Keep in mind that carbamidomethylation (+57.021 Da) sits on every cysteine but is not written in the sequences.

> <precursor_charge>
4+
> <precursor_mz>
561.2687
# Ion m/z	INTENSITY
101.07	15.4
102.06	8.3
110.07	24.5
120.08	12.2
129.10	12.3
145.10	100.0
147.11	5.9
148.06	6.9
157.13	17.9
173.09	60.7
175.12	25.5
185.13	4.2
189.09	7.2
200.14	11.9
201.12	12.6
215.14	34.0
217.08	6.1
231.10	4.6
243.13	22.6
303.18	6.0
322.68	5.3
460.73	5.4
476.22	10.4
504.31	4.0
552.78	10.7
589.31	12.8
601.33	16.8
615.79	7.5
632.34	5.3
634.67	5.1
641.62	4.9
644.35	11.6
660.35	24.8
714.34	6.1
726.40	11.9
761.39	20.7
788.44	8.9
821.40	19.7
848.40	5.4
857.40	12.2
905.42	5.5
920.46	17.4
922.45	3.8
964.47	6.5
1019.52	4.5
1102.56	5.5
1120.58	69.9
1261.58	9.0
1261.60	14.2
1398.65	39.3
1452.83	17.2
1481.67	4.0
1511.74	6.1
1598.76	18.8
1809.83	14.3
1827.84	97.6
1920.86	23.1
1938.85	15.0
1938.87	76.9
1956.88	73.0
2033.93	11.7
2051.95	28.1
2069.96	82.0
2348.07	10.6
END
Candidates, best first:
1) TALENDSLHFSEHTALWDR | 99%
Calculated monoisotopic mass: 2241.0451 Da; Error: +0.3 ppm; Explained intensity: 70%; Bond coverage: 14 of 18; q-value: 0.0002; Protein: Isoform 2 of cAMP-dependent protein kinase catalytic subunit beta (PRKACB, P22694-2); Residues: 43-61; Species: Homo sapiens; Residues whose order the peaks leave open: F10-H13, W17-D18
Peaks accounted for: 175.12 = y1 | 476.22 = y3 | 589.31 = y4 | 660.35 = y5 | 761.39 = y6 | 1261.60 = y10 | 1398.65 = y11 | 1511.74 = y12 | 1598.76 = y13 | 857.40 = y14^2 | 1827.84 = y15 | 1956.88 = y16 | 2069.96 = y17 | 714.34 = y18^3 | 173.09 = b2 | 1481.67 = b13 | 848.40 = y14-H2O^2 | 1809.83 = y15-H2O | 905.42 = y15-H2O^2 | 1938.87 = y16-H2O | 2051.95 = y17-H2O | 145.10 = a2 | 157.13 = AL-CO internal | 185.13 = AL internal | 189.09 = SE-CO internal | 201.12 = SL internal | 215.14 = LE-CO internal | 217.08 = SE internal | 243.13 = LE internal | 102.06 = Imm-E | 110.07 = Imm-H | 120.08 = Imm-F

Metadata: The material is from Homo sapiens. Sample conditions: strain: HCT116; material: cells; treatment: DSP crosslinking; extract: immunoprecipitation, on-bead tryptic digest. Protease for the digest: trypsin. The instrument used was Q Exactive Plus. Fragment m/z values are singly charged equivalents where a charge could be assigned, and as recorded otherwise.